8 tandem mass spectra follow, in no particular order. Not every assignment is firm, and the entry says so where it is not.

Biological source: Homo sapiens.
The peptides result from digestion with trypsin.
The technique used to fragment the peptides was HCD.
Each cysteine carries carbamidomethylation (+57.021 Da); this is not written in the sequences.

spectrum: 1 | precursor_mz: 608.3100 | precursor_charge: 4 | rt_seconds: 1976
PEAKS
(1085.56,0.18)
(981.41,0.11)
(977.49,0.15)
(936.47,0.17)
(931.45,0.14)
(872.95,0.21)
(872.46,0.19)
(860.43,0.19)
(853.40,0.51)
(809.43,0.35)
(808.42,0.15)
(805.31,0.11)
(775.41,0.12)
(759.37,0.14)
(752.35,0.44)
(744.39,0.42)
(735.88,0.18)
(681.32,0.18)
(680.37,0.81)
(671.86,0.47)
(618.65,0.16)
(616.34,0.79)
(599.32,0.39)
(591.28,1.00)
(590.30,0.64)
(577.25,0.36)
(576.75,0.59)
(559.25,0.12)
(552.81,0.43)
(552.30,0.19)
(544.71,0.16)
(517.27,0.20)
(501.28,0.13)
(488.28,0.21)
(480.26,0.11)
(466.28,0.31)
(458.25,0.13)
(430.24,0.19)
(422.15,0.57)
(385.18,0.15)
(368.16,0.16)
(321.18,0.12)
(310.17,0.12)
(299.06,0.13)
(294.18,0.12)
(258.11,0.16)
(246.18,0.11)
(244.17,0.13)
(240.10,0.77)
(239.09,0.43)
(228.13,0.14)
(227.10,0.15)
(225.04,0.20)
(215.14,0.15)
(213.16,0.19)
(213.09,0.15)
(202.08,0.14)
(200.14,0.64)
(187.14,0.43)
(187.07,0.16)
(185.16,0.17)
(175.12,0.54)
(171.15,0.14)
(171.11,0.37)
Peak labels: 175.12 -> y1 +R | 466.28 -> y4 +PPP | 488.28 -> y8²⁺ | 552.30 -> y9²⁺ +Q | 616.34 -> y10²⁺ +Q | 680.37 -> y11²⁺ +Q | 744.39 -> y12²⁺ +Q | 808.42 -> y13²⁺ +Q | 872.46 -> y14²⁺ +Q | 936.47 -> y15²⁺ +Q | 171.11 -> b2 +GL | 671.86 -> y11-NH3²⁺ | 735.88 -> y12-NH3²⁺ | 385.18 -> int QQQ | 552.81 -> y9²⁺ M+1
Interpretation: GLNSWQQQQQQQQQPRPPPR isolated at M+1, leaning or GLN(+0.98)SWQQQQQQQQQPRPPPR, doubtful
The extra dalton could be deamidation or an isotope peak.

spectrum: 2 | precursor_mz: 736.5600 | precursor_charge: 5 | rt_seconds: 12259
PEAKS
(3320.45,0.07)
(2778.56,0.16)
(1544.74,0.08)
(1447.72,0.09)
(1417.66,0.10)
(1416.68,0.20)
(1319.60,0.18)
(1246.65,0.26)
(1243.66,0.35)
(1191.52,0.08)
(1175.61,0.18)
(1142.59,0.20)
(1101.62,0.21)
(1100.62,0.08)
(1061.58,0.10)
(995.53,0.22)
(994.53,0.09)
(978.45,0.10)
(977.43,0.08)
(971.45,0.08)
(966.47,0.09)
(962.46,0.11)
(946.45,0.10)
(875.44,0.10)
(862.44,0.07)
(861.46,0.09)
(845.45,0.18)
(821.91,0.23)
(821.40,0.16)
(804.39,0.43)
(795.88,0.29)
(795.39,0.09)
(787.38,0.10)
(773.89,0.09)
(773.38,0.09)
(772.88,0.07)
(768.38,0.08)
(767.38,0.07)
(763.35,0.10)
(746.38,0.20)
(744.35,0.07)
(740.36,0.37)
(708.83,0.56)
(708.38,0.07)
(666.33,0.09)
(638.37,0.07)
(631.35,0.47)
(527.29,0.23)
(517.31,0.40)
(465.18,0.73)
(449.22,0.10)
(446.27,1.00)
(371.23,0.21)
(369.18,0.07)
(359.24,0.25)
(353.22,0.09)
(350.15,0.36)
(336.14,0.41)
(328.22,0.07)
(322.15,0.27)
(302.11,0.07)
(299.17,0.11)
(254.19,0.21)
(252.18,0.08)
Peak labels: 359.24 -> y3 +LAR | 446.27 -> y4 +S | 517.31 -> y5 +A | 631.35 -> y6 +N | 746.38 -> y7 +D | 845.45 -> y8 +V | 740.36 -> y13²⁺ | 804.39 -> y14²⁺ +Q | 371.23 -> b3 +EKL | 1417.66 -> b23²⁺ | 978.45 -> b24³⁺ +V | 795.39 -> y14-H2O²⁺ | 795.88 -> y14-NH3²⁺ | 353.22 -> b3-H2O | 971.45 -> b16-NH3²⁺
Interpretation: EKLQEEMLQREEAENTLQSFRQ(+0.98)DVDNASLAR, fairly confident
Formula: C152H248N46O58S
Precursor error: +1.2 ppm
Bond coverage: 9 of 30
Order taken from the database: E1-L3, Q4-L17, S19-D23, L29-R31

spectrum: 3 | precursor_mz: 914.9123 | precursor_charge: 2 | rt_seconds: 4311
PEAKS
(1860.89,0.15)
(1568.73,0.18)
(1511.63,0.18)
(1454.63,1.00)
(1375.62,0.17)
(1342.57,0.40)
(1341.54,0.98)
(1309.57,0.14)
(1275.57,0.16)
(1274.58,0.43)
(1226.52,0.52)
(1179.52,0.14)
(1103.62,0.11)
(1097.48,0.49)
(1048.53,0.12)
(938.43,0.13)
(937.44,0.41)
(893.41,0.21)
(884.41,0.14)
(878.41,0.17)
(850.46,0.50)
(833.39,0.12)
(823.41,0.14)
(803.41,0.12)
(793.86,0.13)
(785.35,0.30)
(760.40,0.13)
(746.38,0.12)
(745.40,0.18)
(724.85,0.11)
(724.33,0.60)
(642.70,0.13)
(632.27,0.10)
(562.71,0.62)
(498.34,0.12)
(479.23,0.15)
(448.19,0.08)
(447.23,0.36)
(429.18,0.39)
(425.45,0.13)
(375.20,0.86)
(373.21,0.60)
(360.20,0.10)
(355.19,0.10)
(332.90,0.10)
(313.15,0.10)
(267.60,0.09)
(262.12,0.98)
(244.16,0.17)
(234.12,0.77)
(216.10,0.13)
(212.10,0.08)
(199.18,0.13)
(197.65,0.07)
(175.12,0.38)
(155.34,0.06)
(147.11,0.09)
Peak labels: 175.12 -> y1 +R | 360.20 -> y3 +GQ | 447.23 -> y4 +S | 724.33 -> y6 +YN | 823.41 -> y7 +V | 937.44 -> y8 +N | 1097.48 -> y9 +C | 1226.52 -> y10 +Q(+0.98) | 1341.54 -> y11 +D | 1454.63 -> y12 +L | 262.12 -> b2 +NF | 375.20 -> b3 +I | 234.12 -> a2
Interpretation: NFILDQ(+0.98)CNVYNSGQR, fairly confident
Formula: C77H117N23O27S
Precursor error: -6.0 ppm
Bond coverage: 11 of 14
Order taken from the database: N1-F2, Y10-N11, G13-Q14

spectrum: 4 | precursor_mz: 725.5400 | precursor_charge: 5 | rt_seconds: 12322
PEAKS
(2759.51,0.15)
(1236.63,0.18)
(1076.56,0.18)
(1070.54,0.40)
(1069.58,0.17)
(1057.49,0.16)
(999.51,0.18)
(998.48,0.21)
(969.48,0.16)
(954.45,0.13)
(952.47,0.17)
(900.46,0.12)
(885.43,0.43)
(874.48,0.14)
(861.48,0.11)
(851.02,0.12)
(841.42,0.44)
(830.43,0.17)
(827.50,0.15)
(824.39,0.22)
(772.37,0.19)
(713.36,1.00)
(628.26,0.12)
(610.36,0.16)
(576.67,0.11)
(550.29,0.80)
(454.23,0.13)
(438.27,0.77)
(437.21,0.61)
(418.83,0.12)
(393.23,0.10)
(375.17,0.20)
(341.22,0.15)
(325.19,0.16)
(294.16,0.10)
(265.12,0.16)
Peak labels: 437.21 -> y3 +FDR | 550.29 -> y4 +L | 713.36 -> y5 +Y | 841.42 -> y6 +Q | 969.48 -> y7 +Q | 1070.54 -> y8 +T | 824.39 -> y6-NH3 | 952.47 -> y7-NH3 | 954.45 -> b16-H2O²⁺
Interpretation: LKECEDTHLGEEVDRNWN(+0.98)EVVTQQYLFDR, doubtful or LKECEDTHLGEEVDRN(+0.98)WNEVVTQQYLFDR, doubtful
Too few site-determining ions to place the modification firmly.

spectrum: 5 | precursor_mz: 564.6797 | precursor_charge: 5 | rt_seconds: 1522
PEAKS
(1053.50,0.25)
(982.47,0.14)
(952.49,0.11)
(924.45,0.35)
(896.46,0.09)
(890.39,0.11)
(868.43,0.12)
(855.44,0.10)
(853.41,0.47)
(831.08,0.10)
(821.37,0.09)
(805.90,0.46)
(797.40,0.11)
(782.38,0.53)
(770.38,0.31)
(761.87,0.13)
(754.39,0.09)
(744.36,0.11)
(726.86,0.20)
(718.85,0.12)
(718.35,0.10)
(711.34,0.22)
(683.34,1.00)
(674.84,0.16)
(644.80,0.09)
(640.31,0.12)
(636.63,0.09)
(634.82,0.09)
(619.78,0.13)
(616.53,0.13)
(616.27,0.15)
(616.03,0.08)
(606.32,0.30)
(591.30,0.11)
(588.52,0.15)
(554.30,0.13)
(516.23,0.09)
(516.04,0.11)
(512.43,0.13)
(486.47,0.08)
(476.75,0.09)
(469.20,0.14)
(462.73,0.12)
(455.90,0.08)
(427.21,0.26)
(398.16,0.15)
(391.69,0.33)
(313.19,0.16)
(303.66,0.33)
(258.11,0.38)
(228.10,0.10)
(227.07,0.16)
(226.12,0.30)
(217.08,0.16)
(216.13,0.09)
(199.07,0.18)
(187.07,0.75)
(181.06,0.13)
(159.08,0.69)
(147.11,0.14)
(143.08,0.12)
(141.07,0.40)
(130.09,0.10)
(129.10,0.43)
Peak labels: 147.11 -> y1 +K | 554.30 -> y5 | 683.34 -> y6 +E | 868.43 -> y8 +GQ | 982.47 -> y9 +N | 1053.50 -> y10 +A | 591.30 -> y11²⁺ +K | 634.82 -> y12²⁺ +S | 455.90 -> y13³⁺ +P | 726.86 -> y14²⁺ +S | 770.38 -> y15²⁺ +S | 805.90 -> y16²⁺ +A | 855.44 -> y17²⁺ +V | 831.08 -> y25³⁺ | 187.07 -> b2 +GE | 258.11 -> b3 +A | 782.38 -> b8 | 391.69 -> b8²⁺ | 129.10 -> y1-H2O | 130.09 -> y1-NH3 | 674.84 -> y13-NH3²⁺ | 718.35 -> y14-NH3²⁺ | 761.87 -> y15-NH3²⁺ | 718.85 -> b16-H2O²⁺ | 159.08 -> a2 | 754.39 -> a8 | 143.08 -> int AA | 216.13 -> int SK | 313.19 -> int PSK
Interpretation: GEAAAERPGEAAVASSPSKANGQENGHVK, confident
Formula: C115H187N39O44
Precursor error: +1.0 ppm
Bond coverage: 17 of 28
Order taken from the database: G1-E2, A5-P8, G9-A12, G22-Q23, N25-V28

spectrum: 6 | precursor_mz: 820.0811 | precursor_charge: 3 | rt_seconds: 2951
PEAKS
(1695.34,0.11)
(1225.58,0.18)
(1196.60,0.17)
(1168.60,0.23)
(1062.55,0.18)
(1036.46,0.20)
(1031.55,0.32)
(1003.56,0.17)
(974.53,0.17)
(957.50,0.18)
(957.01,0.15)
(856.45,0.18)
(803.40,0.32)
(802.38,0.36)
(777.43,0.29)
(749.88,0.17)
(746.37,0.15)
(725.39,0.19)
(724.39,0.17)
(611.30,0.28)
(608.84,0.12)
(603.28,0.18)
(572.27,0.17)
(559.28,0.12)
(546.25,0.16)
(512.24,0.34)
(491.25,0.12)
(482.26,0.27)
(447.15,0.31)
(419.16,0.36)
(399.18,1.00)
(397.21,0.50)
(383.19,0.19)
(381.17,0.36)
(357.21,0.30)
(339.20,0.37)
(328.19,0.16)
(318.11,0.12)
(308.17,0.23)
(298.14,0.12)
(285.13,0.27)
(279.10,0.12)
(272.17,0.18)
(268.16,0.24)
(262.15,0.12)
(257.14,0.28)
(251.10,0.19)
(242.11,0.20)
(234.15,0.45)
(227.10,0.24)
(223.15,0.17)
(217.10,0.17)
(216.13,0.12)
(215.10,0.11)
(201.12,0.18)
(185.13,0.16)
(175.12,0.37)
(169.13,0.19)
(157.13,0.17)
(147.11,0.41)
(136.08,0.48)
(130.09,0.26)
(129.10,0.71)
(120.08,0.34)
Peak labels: 147.11 -> y1 +K | 234.15 -> y2 +S | 397.21 -> y3 +Y | 512.24 -> y4 +D | 611.30 -> y5 +V | 724.39 -> y6 +L | 974.53 -> y8 +HI | 1031.55 -> y9 +G | 1168.60 -> y10 +H | 399.18 -> b3 +FNH | 546.25 -> b4 +F | 746.37 -> b6 +SL | 129.10 -> y1-H2O | 130.09 -> y1-NH3 | 216.13 -> y2-H2O | 957.50 -> y8-NH3 | 381.17 -> b3-H2O | 802.38 -> b14-NH3²⁺ | 201.12 -> int SL | 215.10 -> int VD | 251.10 -> int YS | 257.14 -> int HF-CO | 279.10 -> int DY | 285.13 -> int HF | 308.17 -> int GHI | 328.19 -> int LVD | 491.25 -> int LVDY | 120.08 -> Imm-F | 136.08 -> Imm-Y | 725.39 -> y6 M+1
Interpretation: FNHFSLTLNTNHGHILVDYSK isolated at M+1, leaning or FNHFSLTLN(+0.98)TNHGHILVDYSK, doubtful or FNHFSLTLNTN(+0.98)HGHILVDYSK, doubtful

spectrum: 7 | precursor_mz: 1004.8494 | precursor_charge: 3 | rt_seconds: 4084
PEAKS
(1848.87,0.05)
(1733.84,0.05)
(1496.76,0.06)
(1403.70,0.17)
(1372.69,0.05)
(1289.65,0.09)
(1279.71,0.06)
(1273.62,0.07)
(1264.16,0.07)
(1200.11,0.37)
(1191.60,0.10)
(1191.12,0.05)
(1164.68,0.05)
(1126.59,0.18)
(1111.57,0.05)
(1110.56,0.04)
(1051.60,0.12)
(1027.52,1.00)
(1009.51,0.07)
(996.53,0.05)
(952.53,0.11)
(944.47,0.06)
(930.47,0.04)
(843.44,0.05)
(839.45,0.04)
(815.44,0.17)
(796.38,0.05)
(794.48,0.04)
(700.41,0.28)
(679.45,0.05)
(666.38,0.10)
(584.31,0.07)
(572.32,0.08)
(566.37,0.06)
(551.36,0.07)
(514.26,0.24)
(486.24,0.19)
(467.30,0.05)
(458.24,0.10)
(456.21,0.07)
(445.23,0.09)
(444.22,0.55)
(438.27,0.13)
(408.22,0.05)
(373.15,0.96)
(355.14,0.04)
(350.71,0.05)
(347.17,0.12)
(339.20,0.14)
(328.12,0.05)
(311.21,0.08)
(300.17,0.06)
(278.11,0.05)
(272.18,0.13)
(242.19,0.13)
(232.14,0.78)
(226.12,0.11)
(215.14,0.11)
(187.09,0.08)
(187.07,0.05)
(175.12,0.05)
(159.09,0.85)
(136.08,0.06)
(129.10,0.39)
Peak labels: 175.12 -> y1 +R | 232.14 -> y2 +G | 347.17 -> y3 +N(+0.98) | 444.22 -> y4 +P | 572.32 -> y5 +K | 700.41 -> y6 +K | 350.71 -> y6²⁺ | 815.44 -> y7 +D | 408.22 -> y7²⁺ | 930.47 -> y8 +D | 1027.52 -> y9 +P | 514.26 -> y9²⁺ | 1126.59 -> y10 +V | 1289.65 -> y11 +Y | 1403.70 -> y12 +N | 1733.84 -> y15 +CGI | 1848.87 -> y16 +D | 1200.11 -> y22²⁺ | 1264.16 -> y23²⁺ +K | 187.07 -> b2 +GE | 373.15 -> b3 +W | 486.24 -> b4 +I | 839.45 -> b8 | 952.53 -> b9 +I | 1051.60 -> b10 +V | 1164.68 -> b11 +I | 1279.71 -> b12 +D | 1496.76 -> b14 +CG | 1009.51 -> y9-H2O | 1191.60 -> y22-NH3²⁺ | 355.14 -> b3-H2O | 458.24 -> a4 | 226.12 -> int PGA | 242.19 -> int IK | 272.18 -> int WI-CO | 278.11 -> int NY | 300.17 -> int WI | 339.20 -> int PGAI | 438.27 -> int PGAIV | 456.21 -> int PDDK | 551.36 -> int PGAIVI | 584.31 -> int PDDKK | 136.08 -> Imm-Y | 159.09 -> Imm-W
Interpretation: GEWIKPGAIVIDCGINYVPDDKKPN(+0.98)GR, confident
Formula: C134H210N36O41S
Precursor error: +2.9 ppm
Bond coverage: 22 of 26
Order taken from the database: G1-E2, P6-A8, C13-G14

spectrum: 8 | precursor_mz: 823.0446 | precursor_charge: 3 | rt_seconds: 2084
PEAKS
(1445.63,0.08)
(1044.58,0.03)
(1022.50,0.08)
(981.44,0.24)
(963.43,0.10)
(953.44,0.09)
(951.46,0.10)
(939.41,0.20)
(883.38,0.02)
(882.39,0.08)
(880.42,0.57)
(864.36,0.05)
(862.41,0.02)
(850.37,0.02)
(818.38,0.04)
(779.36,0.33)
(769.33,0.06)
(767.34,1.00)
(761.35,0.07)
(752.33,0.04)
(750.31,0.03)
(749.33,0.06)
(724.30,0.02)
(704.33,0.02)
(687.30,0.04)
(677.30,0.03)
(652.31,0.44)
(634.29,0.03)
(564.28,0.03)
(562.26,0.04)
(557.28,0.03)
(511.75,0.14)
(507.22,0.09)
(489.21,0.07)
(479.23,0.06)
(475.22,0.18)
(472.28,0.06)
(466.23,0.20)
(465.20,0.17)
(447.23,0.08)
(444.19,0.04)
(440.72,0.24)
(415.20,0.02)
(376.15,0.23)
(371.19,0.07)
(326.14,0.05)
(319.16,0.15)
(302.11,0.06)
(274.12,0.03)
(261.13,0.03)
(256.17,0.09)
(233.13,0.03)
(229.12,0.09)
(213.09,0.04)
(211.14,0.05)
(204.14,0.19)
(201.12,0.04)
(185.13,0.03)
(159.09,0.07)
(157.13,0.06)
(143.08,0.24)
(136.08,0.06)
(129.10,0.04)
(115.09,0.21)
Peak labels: 204.14 -> y2 +GK | 319.16 -> y3 +D | 466.23 -> y4 +F | 652.31 -> y5 +W | 767.34 -> y6 +D | 880.42 -> y7 +I | 440.72 -> y7²⁺ | 951.46 -> y8 +A | 1022.50 -> y9 +A | 511.75 -> y9²⁺ | 850.37 -> b8 | 129.10 -> y1-H2O | 749.33 -> y6-H2O | 750.31 -> y6-NH3 | 862.41 -> y7-H2O | 115.09 -> int AA-CO | 143.08 -> int AA | 157.13 -> int AI-CO | 185.13 -> int AI | 201.12 -> int TV | 213.09 -> int DP | 229.12 -> int ID | 256.17 -> int AAI | 274.12 -> int DW-CO | 302.11 -> int DW | 371.19 -> int AAID | 415.20 -> int IDW | 159.09 -> Imm-W
Interpretation: (+43.01)-GEATVSFDDPPSAKAAIDWFDGK, fairly confident
Formula: C110H159N27O38
Precursor error: -8.9 ppm
Bond coverage: 9 of 22
Order taken from the database: G1-D8, D9-K14, G22-K23